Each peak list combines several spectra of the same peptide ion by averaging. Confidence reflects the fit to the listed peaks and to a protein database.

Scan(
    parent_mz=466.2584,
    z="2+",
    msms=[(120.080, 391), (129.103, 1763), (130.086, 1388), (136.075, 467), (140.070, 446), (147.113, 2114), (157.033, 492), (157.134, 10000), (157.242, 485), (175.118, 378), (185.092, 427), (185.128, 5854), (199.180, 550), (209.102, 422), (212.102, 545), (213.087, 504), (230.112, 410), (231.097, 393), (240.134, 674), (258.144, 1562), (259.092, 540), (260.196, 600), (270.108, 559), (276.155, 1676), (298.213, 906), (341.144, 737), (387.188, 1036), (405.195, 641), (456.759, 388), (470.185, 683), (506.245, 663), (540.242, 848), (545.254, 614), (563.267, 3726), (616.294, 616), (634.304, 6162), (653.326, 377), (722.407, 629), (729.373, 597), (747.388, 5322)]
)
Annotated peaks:
m/z 147.113: y1
m/z 276.155: y2
m/z 405.195: y3
m/z 506.245: y4
m/z 563.267: y5
m/z 634.304: y6
m/z 747.388: y7
m/z 185.128: b2
m/z 298.213: b3
m/z 129.103: y1-H2O
m/z 130.086: y1-NH3
m/z 258.144: y2-H2O
m/z 387.188: y3-H2O
m/z 545.254: y5-H2O
m/z 616.294: y6-H2O
m/z 729.373: y7-H2O
m/z 157.134: a2
m/z 212.102: int. AGT-H2O
m/z 213.087: int. TE-H2O
m/z 230.112: int. AGT
m/z 231.097: int. TE
m/z 259.092: int. EE
Putative IDs: {"ALLAGTEEK": "confident, 99%"}
Elemental formula: C40H70N10O15

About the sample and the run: Taxon: Escherichia coli. Precursor fragmentation: HCD.